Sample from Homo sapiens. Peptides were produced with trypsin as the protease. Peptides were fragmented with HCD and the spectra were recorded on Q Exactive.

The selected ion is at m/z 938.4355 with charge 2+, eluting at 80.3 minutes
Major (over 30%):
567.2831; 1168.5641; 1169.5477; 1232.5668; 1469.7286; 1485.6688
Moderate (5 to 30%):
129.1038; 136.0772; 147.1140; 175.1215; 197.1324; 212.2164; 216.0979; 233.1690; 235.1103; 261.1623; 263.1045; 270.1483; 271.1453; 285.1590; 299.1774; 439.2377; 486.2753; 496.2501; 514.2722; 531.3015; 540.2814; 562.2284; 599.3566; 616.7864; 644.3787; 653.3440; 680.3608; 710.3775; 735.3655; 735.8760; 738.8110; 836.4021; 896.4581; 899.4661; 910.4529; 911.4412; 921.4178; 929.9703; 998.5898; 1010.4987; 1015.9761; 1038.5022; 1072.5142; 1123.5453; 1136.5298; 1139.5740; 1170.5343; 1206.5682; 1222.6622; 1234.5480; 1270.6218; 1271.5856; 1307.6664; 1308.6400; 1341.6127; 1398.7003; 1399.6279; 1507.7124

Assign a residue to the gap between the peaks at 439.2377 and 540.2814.
It works out to 101.0437, which fits threonine (T) (residue mass 101.0477).

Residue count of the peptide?
Number of residues: 16.

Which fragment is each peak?
175.12 is y1, 439.24 is y3, 540.28 is y4, 710.38 is y6, 896.46 is y7, 1010.50 is y8, 1341.61 is y11, 1485.67 is y13, 263.10 is b2, 235.11 is a2, 136.08 is Y immonium

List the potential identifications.
#1 DFQSGAMENWGLTTYR	99%

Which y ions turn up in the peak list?
y1, y3, y4, y6, y7, y8, y11 and y13.